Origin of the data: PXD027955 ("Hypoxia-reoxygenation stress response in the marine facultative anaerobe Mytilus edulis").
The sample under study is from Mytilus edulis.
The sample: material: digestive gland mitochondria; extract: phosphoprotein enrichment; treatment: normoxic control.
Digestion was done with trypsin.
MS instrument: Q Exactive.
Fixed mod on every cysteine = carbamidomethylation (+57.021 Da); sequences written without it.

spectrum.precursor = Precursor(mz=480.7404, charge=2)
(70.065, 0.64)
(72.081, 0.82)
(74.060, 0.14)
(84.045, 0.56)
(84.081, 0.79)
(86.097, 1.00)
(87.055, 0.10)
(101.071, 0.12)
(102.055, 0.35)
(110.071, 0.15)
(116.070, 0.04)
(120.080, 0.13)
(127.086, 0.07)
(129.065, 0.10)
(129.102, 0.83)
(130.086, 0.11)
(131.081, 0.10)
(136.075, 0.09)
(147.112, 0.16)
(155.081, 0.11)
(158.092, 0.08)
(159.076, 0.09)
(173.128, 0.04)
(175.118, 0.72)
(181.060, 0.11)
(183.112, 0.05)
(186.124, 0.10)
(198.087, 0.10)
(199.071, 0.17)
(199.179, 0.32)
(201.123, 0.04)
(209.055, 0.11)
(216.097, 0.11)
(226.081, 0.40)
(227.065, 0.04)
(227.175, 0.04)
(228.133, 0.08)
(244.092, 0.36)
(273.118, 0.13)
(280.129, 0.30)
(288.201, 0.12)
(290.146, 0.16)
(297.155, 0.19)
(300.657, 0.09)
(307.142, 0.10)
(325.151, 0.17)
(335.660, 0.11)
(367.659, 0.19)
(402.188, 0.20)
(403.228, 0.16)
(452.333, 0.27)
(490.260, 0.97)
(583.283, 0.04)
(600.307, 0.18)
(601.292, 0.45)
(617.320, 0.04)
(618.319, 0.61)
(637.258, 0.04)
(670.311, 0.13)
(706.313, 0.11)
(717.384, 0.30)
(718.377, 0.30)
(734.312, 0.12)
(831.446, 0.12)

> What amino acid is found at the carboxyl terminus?
R, arginine.

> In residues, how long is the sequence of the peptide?
Residue count: 8.

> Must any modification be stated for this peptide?
Negative.

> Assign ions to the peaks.
175.118  y1+
290.146  y2+
403.228  y3+
490.260  y4+
618.319  y5+
717.384  y6+
244.092  b2+
158.092  y1-NH3+
273.118  y2-NH3+
600.307  y5-H2O+
601.292  y5-NH3+
300.657  y5-H2O++
226.081  b2-H2O+
227.065  b2-NH3+
325.151  b3-H2O+
102.055  a1+
216.097  a2+
173.128  SI-CO internal
183.112  SI-H2O internal
201.123  SI internal
228.133  VQ internal
72.081  immonium V
84.045  immonium E-H2O
86.097  immonium L/I
87.055  immonium N
101.071  immonium Q

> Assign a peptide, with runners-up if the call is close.
ENVQSIDR (confidence 99%)

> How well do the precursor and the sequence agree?
Expected m/z 480.7409; deviation -1.0 ppm.

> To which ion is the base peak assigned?
For m/z 86.097, the assignment is immonium L/I: the immonium ion of leucine or isoleucine.

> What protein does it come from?
TROVE2 (MEDL_36959, A0A8S3ST50), residues 64 to 71.